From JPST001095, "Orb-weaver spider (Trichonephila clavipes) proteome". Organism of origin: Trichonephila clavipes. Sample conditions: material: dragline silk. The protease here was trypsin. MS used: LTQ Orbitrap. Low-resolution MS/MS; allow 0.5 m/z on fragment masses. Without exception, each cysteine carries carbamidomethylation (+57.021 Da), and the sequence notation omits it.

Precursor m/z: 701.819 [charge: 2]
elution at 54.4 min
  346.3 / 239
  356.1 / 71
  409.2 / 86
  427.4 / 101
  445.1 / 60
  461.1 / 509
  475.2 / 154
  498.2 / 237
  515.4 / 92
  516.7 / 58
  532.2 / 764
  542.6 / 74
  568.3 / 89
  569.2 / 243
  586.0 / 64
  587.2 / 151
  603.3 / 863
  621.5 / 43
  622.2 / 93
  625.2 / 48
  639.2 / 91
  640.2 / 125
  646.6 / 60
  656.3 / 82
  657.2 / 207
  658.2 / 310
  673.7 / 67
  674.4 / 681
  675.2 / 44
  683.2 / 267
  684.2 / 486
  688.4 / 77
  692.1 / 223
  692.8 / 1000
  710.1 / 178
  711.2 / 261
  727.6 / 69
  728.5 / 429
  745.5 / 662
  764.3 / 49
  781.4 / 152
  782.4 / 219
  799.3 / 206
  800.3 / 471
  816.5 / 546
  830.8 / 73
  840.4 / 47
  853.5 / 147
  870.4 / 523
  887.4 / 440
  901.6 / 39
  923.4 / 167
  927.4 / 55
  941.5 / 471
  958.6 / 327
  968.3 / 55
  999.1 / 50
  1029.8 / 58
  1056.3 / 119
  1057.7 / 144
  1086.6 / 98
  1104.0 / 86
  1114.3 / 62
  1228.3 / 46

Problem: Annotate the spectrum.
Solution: 346.3: y3; 461.1: y4; 532.2: y5; 603.3: y6; 674.4: y7; 745.5: y8; 816.5: y9; 887.4: y10; 958.6: y11; 1086.6: y13; 445.1: b6; 587.2: b8; 658.2: b9; 800.3: b11; 1114.3: b15; 656.3: y7-H2O; 799.3: y9-NH3; 356.1: b5-H2O; 498.2: b7-H2O; 569.2: b8-H2O; 640.2: b9-H2O; 711.2: b10-H2O; 782.4: b11-H2O; 853.5: b12-H2O; 515.4: y12 2+ or y5-NH3; 692.8: p-H2O 2+; 675.2: y7 isotope

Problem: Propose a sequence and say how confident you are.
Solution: GGDSGAAAAAAAADGNR
Match probability: 99%

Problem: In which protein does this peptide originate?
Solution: Major ampullate spidroin 3B variant 3 (MaSp3B3, A0A8X6WIM3), residues 473 to 489.

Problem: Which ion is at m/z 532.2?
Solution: The ion observed at m/z 532.2 is y5. It represents the last 5 residues (ADGNR), charge 1+.

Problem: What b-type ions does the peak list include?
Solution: b6, b8, b9, b11 and b15.

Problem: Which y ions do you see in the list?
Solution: y3, y4, y5, y6, y7, y8, y9, y10, y11 and y13.